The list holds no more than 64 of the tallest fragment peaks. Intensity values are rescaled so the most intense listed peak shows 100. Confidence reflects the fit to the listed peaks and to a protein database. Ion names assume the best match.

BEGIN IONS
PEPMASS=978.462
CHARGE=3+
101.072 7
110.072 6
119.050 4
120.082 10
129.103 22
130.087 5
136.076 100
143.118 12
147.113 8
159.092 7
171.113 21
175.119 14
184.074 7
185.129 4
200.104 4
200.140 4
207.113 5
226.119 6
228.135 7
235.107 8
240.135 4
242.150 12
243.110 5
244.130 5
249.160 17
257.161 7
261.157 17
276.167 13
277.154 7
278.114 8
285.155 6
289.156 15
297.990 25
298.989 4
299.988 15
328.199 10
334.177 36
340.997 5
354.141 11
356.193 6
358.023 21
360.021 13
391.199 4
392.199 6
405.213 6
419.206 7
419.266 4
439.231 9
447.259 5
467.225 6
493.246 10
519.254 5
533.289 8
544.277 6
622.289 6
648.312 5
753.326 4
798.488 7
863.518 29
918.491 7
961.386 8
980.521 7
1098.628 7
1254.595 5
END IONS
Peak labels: 147.11 [y1 +K], 261.16 [y2 +N], 392.20 [y3 +M], 493.25 [y4 +T], 622.29 [y5 +E], 753.33 [y6 +M], 171.11 [b2 +VA], 334.18 [b3 +Y], 447.26 [b4 +L], 129.10 [y1-H2O], 130.09 [y1-NH3], 244.13 [y2-NH3], 143.12 [a2], 419.27 [a4], 228.14 [internal-GGI], 243.11 [internal-AGGG], 285.16 [internal-GGGI], 405.21 [internal-YLQ], 101.07 [immonium Q], 120.08 [immonium F], 136.08 [immonium Y], 159.09 [immonium W]
Plausible peptides:
- VAYLQAGGGIVFDSEKTEEWMETMNK (probable)
Elemental formula: C129H197N31O43S2 | Share of listed intensity explained: 45% | Bonds covered: 9 of 25 | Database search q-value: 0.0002 | From protein: Anthranilate synthase component I (trp-2, F5HB18) | Species: Neurospora crassa | Order taken from the database: V1-A2, Q5-W20

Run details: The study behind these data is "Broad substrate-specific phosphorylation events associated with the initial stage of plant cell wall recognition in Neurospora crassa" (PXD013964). The sample material stems from Neurospora crassa. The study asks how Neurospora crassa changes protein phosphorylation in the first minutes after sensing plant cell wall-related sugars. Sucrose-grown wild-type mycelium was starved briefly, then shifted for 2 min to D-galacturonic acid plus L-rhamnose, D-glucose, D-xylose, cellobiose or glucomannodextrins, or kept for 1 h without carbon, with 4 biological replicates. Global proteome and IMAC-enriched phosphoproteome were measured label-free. Sample conditions: strain: FGSC 2489; genotype: wild type; medium: Vogel's salts, pre-grown on 2% sucrose; treatment: cellobiose; dose: 0.5%; time: 2 minute. The digest was prepared with trypsin. The instrument was Q Exactive.